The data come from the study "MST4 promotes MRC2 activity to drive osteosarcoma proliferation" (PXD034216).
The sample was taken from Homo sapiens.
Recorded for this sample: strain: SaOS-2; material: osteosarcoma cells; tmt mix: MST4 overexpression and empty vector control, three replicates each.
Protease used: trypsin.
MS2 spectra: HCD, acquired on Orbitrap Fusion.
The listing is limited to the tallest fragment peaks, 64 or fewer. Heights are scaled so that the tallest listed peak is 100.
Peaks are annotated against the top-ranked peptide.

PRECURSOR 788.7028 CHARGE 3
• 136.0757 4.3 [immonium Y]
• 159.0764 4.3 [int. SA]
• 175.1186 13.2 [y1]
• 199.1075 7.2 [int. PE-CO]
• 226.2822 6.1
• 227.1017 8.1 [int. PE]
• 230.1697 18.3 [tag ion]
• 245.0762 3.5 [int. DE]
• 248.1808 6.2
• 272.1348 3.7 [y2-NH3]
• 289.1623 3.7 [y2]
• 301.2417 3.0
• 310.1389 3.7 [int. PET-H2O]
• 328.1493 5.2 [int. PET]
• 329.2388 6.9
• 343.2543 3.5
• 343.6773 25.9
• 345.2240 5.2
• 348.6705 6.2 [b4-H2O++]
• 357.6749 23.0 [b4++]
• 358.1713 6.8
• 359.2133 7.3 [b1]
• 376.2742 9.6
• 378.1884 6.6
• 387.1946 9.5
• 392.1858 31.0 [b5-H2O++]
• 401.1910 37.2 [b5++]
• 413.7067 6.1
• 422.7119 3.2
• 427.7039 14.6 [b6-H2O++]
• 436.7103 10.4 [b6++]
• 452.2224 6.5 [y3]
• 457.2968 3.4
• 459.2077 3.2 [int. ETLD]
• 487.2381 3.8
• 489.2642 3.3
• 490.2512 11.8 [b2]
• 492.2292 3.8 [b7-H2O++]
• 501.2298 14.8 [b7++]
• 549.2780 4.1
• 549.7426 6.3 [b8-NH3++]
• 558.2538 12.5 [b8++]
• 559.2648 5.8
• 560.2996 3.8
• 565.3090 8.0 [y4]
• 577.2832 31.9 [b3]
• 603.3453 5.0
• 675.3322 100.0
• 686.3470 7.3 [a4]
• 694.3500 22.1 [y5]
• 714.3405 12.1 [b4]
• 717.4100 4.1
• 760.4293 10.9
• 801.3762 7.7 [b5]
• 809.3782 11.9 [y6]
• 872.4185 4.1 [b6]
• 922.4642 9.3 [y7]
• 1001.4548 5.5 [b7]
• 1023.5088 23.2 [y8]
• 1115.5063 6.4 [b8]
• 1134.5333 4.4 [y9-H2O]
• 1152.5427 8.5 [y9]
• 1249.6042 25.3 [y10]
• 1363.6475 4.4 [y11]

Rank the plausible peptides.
{"[TMT6plex]-EMSHSAENPETLDEIYNR": "99%"}

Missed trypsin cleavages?
None were missed.

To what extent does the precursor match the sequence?
Theory gives m/z 788.7040; the error is then -1.6 ppm.

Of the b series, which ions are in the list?
b1, b2, b3, b4, b5, b6, b7 and b8.

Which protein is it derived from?
Serine-protein kinase ATM (ATM, Q13315), residues 1133 to 1150.